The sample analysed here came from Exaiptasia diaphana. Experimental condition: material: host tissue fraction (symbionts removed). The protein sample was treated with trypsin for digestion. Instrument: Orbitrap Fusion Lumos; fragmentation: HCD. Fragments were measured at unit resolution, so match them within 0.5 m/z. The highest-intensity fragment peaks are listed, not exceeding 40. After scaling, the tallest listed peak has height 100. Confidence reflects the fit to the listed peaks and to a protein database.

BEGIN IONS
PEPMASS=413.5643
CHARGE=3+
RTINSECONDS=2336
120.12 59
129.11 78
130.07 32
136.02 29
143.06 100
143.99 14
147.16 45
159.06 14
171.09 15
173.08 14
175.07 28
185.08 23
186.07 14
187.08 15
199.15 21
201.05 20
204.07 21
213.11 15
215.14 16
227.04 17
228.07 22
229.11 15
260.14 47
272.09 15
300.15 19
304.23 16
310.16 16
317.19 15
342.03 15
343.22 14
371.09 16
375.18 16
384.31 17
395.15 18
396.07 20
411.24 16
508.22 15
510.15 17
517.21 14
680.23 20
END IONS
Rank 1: [Carbamidomethyl]-LEATHIAADIK 0.75; or LE[Carbamidomethyl]ATHIAADIK 0.10
Too few site-determining ions to place the modification firmly.
Source protein: UspA domain-containing protein (A0A913XP47)
Species: Exaiptasia diaphana
Identified fragments (first sequence): y1-18 129.11; a1 143.06; y1 147.16; b1 171.09; y2 260.14; a2 272.09; b2 300.15; b3 371.09; y3 375.18; y7^2 384.31; y5 517.21